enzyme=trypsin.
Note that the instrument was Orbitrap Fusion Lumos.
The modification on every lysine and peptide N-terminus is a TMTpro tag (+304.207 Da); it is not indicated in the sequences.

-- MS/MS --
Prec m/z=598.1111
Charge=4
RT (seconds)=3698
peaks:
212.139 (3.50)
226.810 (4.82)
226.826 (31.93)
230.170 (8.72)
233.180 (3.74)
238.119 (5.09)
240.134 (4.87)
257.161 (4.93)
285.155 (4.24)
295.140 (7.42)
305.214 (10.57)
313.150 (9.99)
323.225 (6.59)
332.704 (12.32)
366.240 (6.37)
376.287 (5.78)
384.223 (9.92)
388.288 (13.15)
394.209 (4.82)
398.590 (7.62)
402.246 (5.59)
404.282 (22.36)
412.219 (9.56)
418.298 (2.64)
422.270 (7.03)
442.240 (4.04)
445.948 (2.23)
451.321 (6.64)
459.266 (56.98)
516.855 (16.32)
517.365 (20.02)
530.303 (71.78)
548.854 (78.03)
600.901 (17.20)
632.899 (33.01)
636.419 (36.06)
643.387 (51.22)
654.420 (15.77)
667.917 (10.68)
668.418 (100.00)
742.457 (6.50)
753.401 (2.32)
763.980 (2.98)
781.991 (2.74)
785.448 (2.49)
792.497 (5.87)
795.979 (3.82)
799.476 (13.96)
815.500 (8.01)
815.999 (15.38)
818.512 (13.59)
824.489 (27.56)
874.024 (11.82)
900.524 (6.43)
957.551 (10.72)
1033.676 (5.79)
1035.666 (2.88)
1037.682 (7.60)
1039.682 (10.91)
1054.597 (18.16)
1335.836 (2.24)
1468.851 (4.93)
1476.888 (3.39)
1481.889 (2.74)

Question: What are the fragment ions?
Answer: 402.246 (y4), 459.266 (y5), 530.303 (y6), 643.387 (y7), 742.457 (y8), 799.476 (y9), 900.524 (y10), 957.551 (y11), 1054.597 (y12), 404.282 (b1), 517.365 (b2), 548.854 (b4²⁺), 632.899 (b6²⁺), 1335.836 (b7), 668.418 (b7²⁺), 795.979 (b10²⁺), 824.489 (b11²⁺), 874.024 (b12²⁺), 257.161 (y2-NH3), 442.240 (y5-NH3), 376.287 (a1), 240.134 (int PAA), 285.155 (int GGAV), 313.150 (int PGTG), 394.209 (int PAAPG), 412.219 (int PGTGV), 305.214 (whole tag)

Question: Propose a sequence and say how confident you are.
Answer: VIM[+15.9949]KPAAPGTGVIAGGAVR
P(correct): 0.99

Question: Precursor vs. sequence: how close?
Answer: The calculated value is m/z 598.1116, and the resulting error is -0.8 ppm.

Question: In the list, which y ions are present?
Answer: y4, y5, y6, y7, y8, y9, y10, y11 and y12.

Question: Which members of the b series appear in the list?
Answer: b1, b2, b4, b6, b7, b10, b11 and b12.